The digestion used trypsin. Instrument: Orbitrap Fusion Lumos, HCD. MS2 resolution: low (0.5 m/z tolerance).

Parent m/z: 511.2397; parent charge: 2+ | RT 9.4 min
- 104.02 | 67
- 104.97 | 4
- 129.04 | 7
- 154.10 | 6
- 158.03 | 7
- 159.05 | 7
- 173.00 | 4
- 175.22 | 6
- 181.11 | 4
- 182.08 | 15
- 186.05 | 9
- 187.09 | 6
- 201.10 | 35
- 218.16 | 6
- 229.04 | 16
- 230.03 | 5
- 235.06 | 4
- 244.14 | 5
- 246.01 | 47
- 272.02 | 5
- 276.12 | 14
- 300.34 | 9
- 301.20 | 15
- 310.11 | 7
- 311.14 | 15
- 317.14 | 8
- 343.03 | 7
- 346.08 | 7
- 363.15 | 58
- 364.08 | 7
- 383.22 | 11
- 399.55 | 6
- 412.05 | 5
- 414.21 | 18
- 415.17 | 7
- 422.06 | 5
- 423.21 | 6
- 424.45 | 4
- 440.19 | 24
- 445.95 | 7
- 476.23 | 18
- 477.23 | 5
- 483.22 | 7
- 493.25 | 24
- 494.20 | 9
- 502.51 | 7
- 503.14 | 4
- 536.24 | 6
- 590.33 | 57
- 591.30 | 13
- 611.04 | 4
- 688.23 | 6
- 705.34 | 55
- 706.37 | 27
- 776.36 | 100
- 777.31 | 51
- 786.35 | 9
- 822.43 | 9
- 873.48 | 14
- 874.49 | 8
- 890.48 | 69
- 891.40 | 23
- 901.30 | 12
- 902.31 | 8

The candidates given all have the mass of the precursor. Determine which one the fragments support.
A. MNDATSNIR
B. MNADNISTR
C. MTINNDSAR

Candidate B: MNADNISTR. Totals of matched b and y ions: 6 for A, 11 for B and 6 for C.

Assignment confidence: firm
Peak assignments:
y1-NH3+ 158.03
y1+ 175.22
a2+ 218.16
b2-NH3+ 229.04
b2+ 246.01
y2+ 276.12
b3+ 317.14
y3-NH3+ 346.08
y3+ 363.15
y3+ isotope 364.08
b4-H2O+ 414.21
y4+ 476.23
y4+ isotope 477.23
y5+ 590.33
y5+ isotope 591.30
y6-NH3+ 688.23
y6+ 705.34
y6+ isotope 706.37
y7+ 776.36
y7+ isotope 777.31
y8+ 890.48
y8+ isotope 891.40